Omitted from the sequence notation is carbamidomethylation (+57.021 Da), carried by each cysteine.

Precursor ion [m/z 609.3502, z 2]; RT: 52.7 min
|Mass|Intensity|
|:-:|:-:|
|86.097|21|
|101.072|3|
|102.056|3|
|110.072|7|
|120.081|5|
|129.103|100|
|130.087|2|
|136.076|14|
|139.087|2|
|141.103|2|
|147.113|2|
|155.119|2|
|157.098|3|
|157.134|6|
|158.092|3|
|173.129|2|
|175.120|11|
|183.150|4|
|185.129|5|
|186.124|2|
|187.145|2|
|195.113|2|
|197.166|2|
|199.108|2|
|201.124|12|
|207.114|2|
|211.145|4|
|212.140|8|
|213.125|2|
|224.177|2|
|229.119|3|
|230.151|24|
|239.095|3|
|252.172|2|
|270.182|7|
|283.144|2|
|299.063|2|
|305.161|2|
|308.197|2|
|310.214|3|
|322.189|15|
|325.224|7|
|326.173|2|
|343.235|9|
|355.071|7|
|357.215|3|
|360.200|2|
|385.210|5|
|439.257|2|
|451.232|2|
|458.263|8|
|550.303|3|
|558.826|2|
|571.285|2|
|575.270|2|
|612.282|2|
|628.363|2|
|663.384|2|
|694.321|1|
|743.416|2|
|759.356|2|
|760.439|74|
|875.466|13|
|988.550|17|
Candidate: TKLDPIVEFR [99%]
Chemical formula: C56H92N14O16
Monoisotopic mass: 1216.6816 Da
Precursor error: +3.5 ppm
Explained intensity: 57%
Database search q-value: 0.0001
Species: Kuenenia stuttgartiensis
Identified fragments: 175.120 (y1 +R) | 322.189 (y2 +F) | 451.232 (y3 +E) | 550.303 (y4 +V) | 663.384 (y5 +I) | 760.439 (y6 +P) | 875.466 (y7 +D) | 988.550 (y8 +L) | 558.826 (y9^2 +K) | 230.151 (b2 +TK) | 343.235 (b3 +L) | 458.263 (b4 +D) | 158.092 (y1-17) | 305.161 (y2-17) | 743.416 (y6-17) | 212.140 (b2-18) | 213.125 (b2-17) | 325.224 (b3-18) | 183.150 (int(PI-28)) | 201.124 (int(LD-28)) | 211.145 (int(PI)) | 229.119 (int(LD)) | 310.214 (int(PIV)) | 326.173 (int(LDP)) | 357.215 (int(KLD)) | 439.257 (int(LDPI)) | 86.097 (imm(L/I)) | 102.056 (imm(E)) | 120.081 (imm(F))

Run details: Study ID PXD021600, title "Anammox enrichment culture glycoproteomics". Species in the dataset: Candidatus Kuenenia stuttgartensis and Candidatus Brocadia sapporoensis. Sample conditions: material: enrichment culture biomass. The peptides result from digestion with trypsin. Fragmentation: HCD; instrument: Q Exactive.